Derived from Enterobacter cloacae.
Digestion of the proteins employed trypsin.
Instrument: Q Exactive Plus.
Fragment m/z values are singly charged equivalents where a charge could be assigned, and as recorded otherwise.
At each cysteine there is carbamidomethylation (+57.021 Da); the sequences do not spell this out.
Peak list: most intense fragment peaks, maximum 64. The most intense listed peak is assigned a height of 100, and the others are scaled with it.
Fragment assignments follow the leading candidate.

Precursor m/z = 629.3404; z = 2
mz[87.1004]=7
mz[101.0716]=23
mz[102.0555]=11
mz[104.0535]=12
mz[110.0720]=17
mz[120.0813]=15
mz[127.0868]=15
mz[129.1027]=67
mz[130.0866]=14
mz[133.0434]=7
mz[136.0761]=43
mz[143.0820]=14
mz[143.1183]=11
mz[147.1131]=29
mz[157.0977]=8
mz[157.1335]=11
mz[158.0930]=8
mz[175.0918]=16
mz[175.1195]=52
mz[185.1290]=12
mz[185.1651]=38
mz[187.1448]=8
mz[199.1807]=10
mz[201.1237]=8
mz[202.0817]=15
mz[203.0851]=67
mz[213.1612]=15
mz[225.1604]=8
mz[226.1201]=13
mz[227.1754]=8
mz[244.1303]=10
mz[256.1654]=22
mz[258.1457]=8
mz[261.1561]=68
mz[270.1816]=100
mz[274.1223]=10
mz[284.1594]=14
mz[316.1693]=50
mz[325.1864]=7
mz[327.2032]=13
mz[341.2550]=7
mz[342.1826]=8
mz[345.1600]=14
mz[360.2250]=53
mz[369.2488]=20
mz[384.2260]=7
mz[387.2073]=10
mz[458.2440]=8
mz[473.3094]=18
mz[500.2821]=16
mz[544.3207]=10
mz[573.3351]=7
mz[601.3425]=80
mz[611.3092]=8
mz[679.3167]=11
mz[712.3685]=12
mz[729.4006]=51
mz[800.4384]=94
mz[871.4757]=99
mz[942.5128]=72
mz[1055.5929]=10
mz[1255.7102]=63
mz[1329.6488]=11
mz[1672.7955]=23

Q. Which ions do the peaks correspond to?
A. 175.12 = y1 +R | 544.32 = y6 | 601.34 = y7 +G | 729.40 = y8 +Q | 800.44 = y9 +A | 871.48 = y10 +A | 942.51 = y11 +A | 1055.59 = y12 +L | 203.09 = b2 +MA | 316.17 = b3 +L | 387.21 = b4 +A | 458.24 = b5 +A | 158.09 = y1-NH3 | 712.37 = y8-NH3 | 175.09 = a2 | 143.08 = internal AA | 157.13 = internal AL-CO | 185.13 = internal AL | 256.17 = internal ALA | 327.20 = internal ALAA | 101.07 = Q immonium | 104.05 = M immonium

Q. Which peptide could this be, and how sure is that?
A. MALAAAQGGAAGIR
Conf.: 99%
Alternatives: -

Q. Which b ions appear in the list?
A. b2, b3, b4 and b5.

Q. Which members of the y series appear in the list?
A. y1, y6, y7, y8, y9, y10, y11 and y12.

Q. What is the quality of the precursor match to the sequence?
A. m/z calculated: 629.3402. Resulting error: +0.2 ppm.

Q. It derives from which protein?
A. Putative N-acetylmannosamine-6-phosphate 2-epimerase (nanE, A0A7H8UDG1), residues 33 to 46.